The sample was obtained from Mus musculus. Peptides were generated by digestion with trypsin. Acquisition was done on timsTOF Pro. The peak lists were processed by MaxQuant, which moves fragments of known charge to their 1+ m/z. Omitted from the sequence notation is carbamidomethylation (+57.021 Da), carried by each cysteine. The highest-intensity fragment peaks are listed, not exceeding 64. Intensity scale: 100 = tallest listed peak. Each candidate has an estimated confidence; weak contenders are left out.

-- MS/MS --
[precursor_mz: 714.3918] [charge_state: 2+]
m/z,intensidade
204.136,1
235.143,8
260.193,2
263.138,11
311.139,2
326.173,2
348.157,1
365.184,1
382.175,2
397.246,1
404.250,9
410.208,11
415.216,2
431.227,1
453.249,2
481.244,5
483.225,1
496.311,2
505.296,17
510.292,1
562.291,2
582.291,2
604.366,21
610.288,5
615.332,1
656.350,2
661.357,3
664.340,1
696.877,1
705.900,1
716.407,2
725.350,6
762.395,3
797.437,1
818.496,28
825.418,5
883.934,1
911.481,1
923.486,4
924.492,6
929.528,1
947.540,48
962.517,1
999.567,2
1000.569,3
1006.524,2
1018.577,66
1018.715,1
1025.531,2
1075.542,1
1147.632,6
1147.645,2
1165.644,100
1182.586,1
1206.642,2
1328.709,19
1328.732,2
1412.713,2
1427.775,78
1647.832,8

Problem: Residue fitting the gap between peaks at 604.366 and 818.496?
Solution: Delta = 214.130; match: lysine (K) with hydroxyisobutyrylation (residue mass 214.132).

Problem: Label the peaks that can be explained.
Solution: {"204.136": "y2", "235.143": "a2", "263.138": "b2", "311.139": "int. YF", "348.157": "int. FAE", "382.175": "int. YFA", "404.250": "y4", "410.208": "b3", "415.216": "int. AEK(hib)", "453.249": "a4", "481.244": "b4", "505.296": "y5", "562.291": "int. FAEK(hib)", "582.291": "a5", "604.366": "y6", "610.288": "b5", "656.350": "y11-NH3++", "818.496": "y7", "923.486": "b7", "929.528": "y8-H2O", "947.540": "y8", "1000.569": "y9-H2O", "1006.524": "b8-H2O", "1018.577": "y9", "1147.632": "y10-H2O", "1165.644": "y10", "1206.642": "b10-H2O", "1328.709": "y11", "1427.775": "prec"}

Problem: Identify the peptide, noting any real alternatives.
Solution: VYFAEK(hib)VTSLGK
Reliability: probable, 90%
Also possible: none in contention

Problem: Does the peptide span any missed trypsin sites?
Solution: Zero.

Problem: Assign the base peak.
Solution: m/z 1165.644 is assigned as y10, that is, the last 10 residues (FAEKVTSLGK), charge 1+.

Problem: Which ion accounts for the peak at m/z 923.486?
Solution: m/z 923.486 is identified as b7, representing the first 7 residues (VYFAEKV), charge 1+.

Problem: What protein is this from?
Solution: Cysteine-rich protein 2 (Crip2, Q9DCT8), residues 133 to 144.